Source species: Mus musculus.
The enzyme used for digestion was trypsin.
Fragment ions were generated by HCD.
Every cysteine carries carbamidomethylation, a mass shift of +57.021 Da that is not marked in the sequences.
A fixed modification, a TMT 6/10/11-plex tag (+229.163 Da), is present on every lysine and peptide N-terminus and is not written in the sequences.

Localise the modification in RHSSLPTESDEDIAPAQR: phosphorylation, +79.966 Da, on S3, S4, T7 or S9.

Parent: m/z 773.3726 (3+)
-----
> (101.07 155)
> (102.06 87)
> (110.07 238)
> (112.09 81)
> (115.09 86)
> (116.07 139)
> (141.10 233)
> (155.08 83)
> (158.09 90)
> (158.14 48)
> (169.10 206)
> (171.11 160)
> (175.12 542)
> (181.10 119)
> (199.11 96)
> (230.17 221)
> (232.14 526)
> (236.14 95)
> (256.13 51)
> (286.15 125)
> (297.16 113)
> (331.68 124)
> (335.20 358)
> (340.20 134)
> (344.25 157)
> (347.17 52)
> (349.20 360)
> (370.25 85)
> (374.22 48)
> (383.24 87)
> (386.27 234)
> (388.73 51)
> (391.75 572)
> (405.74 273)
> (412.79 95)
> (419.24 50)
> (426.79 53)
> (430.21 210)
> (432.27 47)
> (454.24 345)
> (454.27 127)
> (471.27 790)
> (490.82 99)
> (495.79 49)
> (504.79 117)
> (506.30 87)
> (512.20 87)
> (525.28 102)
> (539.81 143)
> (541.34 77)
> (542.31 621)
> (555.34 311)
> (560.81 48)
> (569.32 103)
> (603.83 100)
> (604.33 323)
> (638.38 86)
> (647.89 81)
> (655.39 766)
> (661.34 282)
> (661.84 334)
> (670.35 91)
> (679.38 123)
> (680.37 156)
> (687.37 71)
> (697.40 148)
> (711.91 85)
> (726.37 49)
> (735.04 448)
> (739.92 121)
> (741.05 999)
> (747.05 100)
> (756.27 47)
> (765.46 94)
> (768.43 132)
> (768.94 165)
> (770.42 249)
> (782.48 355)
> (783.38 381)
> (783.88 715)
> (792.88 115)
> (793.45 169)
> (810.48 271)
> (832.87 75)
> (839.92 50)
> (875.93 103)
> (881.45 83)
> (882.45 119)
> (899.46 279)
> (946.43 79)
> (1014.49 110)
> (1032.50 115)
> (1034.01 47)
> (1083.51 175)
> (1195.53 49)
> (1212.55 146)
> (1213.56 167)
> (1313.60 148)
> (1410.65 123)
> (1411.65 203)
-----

It is S9, and not T7, that fits b7++ at 504.79 and b8++ at 569.32. What is seen for b4++ at 349.20, b5++ at 405.74 and b5 at 810.48 fits S9 and does not fit S4. Localization to S9 is in line with b4++ at 349.20, b5++ at 405.74 and b5 at 810.48; localization to S3 is not. The location is S9: RHSSLPTES[+79.9663]DEDIAPAQR.

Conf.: confident
Assignments:
imm. Q	101.07
imm. E	102.06
imm. H	110.07
imm. R-NH3	112.09
internal AP-CO	141.10
y1-NH3	158.09
internal AP	169.10
internal PT-CO	171.11
y1	175.12
internal PT-H2O	181.10
internal PT	199.11
tag ion	230.17
y4++	236.14
y2-NH3	286.15
internal PAQ	297.16
b4-H2O++	340.20
b4++	349.20
y3	374.22
b1	386.27
b5++	405.74
y4-NH3	454.24
b6++	454.27
y4	471.27
b7-H2O++	495.79
b7++	504.79
b2-NH3	506.30
y5-NH3	525.28
y5	542.31
b8++	569.32
b9-H3PO4++	603.83
y6	655.39
b10-H3PO4++	661.34
b10-H3PO4++ iso1	661.84
b4-H2O	679.38
b4-NH3	680.37
b4	697.40
y7	770.42
a5	782.48
b12-H3PO4++	783.38
b12-H3PO4++ iso1	783.88
b5-NH3	793.45
b5	810.48
b13-H3PO4++	839.92
y8-H2O	881.45
y8	899.46
y9	1014.49
y10-H3PO4	1083.51
y11-H3PO4	1212.55
y11-H3PO4 iso1	1213.56
y12-H3PO4	1313.60
y13-H3PO4	1410.65
y13-H3PO4 iso1	1411.65